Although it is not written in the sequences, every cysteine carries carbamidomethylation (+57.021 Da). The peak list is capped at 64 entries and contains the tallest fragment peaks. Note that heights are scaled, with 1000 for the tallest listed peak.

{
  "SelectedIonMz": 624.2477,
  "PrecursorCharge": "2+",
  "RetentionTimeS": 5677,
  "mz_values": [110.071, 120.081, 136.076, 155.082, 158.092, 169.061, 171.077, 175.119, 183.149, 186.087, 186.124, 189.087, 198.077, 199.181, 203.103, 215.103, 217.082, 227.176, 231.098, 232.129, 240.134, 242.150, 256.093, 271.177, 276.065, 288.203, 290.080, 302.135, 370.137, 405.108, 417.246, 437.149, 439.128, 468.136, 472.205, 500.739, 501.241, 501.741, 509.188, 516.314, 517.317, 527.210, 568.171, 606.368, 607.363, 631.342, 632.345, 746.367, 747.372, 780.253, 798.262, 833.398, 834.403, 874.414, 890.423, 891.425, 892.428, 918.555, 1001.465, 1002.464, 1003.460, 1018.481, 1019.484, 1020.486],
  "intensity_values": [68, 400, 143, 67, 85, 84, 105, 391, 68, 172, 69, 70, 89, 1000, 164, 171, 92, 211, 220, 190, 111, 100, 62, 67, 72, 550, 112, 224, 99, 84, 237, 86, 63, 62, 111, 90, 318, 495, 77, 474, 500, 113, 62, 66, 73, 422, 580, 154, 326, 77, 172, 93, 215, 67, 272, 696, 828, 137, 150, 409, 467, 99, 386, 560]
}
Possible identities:
#1 TEYDCEFANV - leaning, 75%
Precursor neutral mass: 1246.481 Da
Ions assigned:
| m/z | ion |
|---|---|
| 232.129 | y2+ |
| 231.098 | b2+ |
| 509.188 | b4+ |
| 798.262 | b6+ |
| 215.103 | y2-NH3+ |
| 780.253 | b6-H2O+ |
| 203.103 | a2+ |
| 120.081 | imm(F) |
| 136.076 | imm(Y) |

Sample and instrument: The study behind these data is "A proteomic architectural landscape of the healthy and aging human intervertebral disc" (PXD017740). Material from Homo sapiens was analysed. The sample: material: intervertebral disc; extract: 4M guanidine hydrochloride extract, tryptic peptides; fraction: high pH reversed-phase fraction 2. Digestion enzyme: trypsin. Recorded with HCD fragmentation (instrument: Orbitrap Fusion Lumos).